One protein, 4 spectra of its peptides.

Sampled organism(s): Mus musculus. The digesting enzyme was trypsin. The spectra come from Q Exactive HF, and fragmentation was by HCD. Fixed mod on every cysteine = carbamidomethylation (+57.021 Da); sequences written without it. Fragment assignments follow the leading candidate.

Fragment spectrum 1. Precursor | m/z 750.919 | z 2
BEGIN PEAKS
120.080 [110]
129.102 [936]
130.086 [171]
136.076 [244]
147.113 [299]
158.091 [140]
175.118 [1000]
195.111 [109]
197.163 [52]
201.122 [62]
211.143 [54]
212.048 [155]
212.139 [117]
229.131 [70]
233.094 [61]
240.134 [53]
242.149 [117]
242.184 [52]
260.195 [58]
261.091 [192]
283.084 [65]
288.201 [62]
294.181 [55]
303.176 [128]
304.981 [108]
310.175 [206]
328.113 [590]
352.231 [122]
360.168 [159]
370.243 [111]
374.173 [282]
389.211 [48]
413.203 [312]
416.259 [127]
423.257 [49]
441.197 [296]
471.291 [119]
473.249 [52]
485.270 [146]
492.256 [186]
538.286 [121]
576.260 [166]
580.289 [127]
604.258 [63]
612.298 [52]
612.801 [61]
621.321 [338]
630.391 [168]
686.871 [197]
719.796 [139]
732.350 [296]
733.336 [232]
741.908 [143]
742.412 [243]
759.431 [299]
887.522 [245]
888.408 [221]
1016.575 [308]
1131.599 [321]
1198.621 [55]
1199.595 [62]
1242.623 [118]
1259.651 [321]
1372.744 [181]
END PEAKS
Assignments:
y1 175.12
y10-H2O²⁺ 621.32
y10 1259.65
y9 1131.60
y8 1016.58
y6 759.43
y7 887.52
b6 742.41
y11²⁺ 686.87
y11 1372.74
y5 630.39
b4 485.27
parent-H2O²⁺ 741.91
y1-NH3 158.09
y2 303.18
y3 416.26
b3-H2O 352.23
y10-NH3 1242.62
LQ internal 242.15
b3 370.24
b2 242.18
Sequence: KLQDEKETLLQR
P(correct): 99%

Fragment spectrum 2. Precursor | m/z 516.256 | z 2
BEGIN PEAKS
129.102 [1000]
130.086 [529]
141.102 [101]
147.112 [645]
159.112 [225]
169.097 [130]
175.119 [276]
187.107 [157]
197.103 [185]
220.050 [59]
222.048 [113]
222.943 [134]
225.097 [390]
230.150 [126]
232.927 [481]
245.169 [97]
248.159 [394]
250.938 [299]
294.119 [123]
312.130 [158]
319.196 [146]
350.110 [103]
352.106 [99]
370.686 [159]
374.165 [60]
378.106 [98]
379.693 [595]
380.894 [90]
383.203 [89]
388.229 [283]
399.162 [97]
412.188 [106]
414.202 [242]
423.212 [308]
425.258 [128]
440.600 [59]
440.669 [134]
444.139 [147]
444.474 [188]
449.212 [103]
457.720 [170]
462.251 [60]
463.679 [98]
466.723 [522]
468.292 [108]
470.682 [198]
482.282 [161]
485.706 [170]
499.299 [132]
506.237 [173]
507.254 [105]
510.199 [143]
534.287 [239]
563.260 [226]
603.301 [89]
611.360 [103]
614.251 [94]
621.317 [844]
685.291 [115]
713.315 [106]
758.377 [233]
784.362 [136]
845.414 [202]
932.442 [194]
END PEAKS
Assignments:
y1-H2O 129.10
y6 621.32
y1 147.11
y7²⁺ 379.69
y1-NH3 130.09
y9²⁺ 466.72
y2 248.16
SH internal 225.10
y8²⁺ 423.21
y8-H2O²⁺ 414.20
y5 534.29
y7 758.38
a2 159.11
y8 845.41
y9 932.44
SH-CO internal 197.10
y9-H2O²⁺ 457.72
y7-H2O²⁺ 370.69
SSH internal 312.13
b2 187.11
y3 319.20
b8 784.36
b2-H2O 169.10
y2-H2O 230.15
SSH-H2O internal 294.12
b7 713.32
parent-H2O²⁺ 507.25
SSHS internal 399.16
y6-H2O 603.30
SSQA internal 374.17
Sequence: VSSHSSQATK
P(correct): 99%

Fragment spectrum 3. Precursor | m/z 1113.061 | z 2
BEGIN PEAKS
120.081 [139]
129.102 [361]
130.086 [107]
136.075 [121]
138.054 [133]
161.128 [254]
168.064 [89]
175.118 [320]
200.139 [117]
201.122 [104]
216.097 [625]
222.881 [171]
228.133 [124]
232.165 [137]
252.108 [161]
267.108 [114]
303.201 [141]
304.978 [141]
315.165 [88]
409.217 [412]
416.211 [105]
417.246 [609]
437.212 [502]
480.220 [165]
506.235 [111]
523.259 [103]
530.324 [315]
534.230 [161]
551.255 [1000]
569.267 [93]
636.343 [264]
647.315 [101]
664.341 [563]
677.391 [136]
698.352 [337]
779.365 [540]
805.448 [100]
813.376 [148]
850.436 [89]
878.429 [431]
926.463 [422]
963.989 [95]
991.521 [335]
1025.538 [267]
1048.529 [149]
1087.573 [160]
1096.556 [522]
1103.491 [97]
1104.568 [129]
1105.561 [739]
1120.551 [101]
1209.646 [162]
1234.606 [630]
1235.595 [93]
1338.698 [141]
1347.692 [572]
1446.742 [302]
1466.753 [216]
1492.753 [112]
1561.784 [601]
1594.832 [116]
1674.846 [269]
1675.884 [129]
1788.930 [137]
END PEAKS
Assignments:
b2 216.10
y10 1096.56
ELGH internal 437.21
y8 926.46
y6 698.35
y1 175.12
y9 1025.54
y13 1466.75
y11 1209.65
y7 813.38
y12 1338.70
y14 1594.83
b4 416.21
b3 315.17
Sequence: SQVTSQQQELAVLDSELGHR
P(correct): 99%

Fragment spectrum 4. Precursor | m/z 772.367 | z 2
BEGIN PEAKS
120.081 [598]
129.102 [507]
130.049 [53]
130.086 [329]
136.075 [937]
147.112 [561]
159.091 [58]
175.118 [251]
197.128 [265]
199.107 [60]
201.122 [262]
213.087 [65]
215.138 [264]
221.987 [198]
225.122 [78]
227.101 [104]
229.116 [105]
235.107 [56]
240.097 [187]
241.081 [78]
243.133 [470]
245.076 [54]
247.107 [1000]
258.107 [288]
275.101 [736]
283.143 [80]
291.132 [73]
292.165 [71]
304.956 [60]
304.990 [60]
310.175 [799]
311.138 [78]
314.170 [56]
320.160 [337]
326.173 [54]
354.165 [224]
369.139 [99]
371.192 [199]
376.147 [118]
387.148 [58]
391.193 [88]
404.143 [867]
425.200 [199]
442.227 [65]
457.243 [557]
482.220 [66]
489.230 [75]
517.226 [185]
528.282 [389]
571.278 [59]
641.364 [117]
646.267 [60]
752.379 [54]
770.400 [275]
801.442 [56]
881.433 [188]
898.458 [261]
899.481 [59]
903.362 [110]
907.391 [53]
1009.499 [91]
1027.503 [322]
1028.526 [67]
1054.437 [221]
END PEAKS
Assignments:
a2 247.11
imm Y 136.08
b3 404.14
y2 310.18
b2 275.10
imm F 120.08
y1 147.11
y3 457.24
y1-H2O 129.10
EL internal 243.13
y4 528.28
y1-NH3 130.09
y8 1027.50
EQ internal 258.11
y6 770.40
EL-CO internal 215.14
y7 898.46
LEQ internal 371.19
y7-NH3 881.43
EQ-H2O internal 240.10
b4 517.23
a3 376.15
y5 641.36
b7 903.36
EQE-H2O internal 369.14
y8-H2O 1009.50
FY-CO internal 283.14
FY internal 311.14
EL-H2O internal 225.12
a4 489.23
y2-H2O 292.17
QELA internal 442.23
b5 646.27
EQE internal 387.15
ELA internal 314.17
Sequence: [-17.0265]-QYELEQELAFYK
P(correct): 99%

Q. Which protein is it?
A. Centriolin (Cntrl, A2AL36).